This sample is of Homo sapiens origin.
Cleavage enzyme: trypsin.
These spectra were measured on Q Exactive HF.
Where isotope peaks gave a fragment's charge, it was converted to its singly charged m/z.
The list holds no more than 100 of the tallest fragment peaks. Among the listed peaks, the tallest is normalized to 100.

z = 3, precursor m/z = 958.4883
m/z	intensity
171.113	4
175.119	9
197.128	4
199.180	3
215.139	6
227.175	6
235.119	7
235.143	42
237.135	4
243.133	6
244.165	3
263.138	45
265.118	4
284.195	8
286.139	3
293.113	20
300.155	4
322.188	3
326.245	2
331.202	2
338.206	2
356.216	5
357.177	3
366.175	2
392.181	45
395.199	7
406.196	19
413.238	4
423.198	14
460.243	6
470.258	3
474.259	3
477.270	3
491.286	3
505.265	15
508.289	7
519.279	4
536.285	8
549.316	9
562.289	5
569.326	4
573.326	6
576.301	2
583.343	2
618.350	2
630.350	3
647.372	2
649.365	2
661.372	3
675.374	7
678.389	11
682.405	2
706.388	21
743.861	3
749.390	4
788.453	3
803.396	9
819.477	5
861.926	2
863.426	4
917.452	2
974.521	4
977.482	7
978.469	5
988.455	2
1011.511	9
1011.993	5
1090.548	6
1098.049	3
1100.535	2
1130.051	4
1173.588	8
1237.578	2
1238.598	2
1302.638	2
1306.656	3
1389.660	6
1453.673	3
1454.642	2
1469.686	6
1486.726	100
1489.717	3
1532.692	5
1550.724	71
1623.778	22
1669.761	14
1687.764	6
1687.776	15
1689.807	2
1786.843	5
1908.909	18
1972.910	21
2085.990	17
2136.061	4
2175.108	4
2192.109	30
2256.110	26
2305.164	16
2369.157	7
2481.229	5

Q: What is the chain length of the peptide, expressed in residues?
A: Number of residues: 25.

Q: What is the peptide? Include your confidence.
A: VYELLGLLGEVHPSEM(+15.99)INNAENLFR
Estimated confidence: secure, 99%

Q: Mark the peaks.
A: 171.113 (LG internal), 175.119 (y1), 199.180 (LL-CO internal), 215.139 (EL-CO internal), 227.175 (LL internal), 235.119 (HP internal), 235.143 (a2), 237.135 (VH internal), 243.133 (EL internal), 263.138 (b2), 265.118 (YE-CO internal), 284.195 (LLG internal), 286.139 (GEV internal), 293.113 (YE internal), 300.155 (LGE internal), 322.188 (y2), 338.206 (ELL-H2O internal), 356.216 (ELL internal), 357.177 (ENL internal), 366.175 (EVH internal), 392.181 (b3), 406.196 (YEL internal), 413.238 (ELLG internal), 423.198 (GEVH internal), 477.270 (a4), 505.265 (b4), 519.279 (YELL internal), 549.316 (y4), 618.350 (b5), 647.372 (a6), 675.374 (b6), 749.390 (y6), 788.453 (b7), 863.426 (y7), 977.482 (y8), 1090.548 (y9), 1237.578 (y10), 1302.638 (y11-CH4SO), 1453.673 (y12), 1486.726 (y13-CH4SO), 1532.692 (y13-H2O), 1550.724 (y13), 1623.778 (y14-CH4SO), 1669.761 (y14-H2O), 1687.776 (y14), 1786.843 (y15), 1908.909 (y17-CH4SO), 1972.910 (y17), 2085.990 (y18), 2192.109 (y20-CH4SO), 2256.110 (y20), 2369.157 (y21)

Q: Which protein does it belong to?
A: DNA-dependent protein kinase catalytic subunit (PRKDC, P78527), residues 174 to 198.

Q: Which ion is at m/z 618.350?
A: m/z 618.350 is assigned as b5, that is, the first 5 residues (VYELL), charge 1+.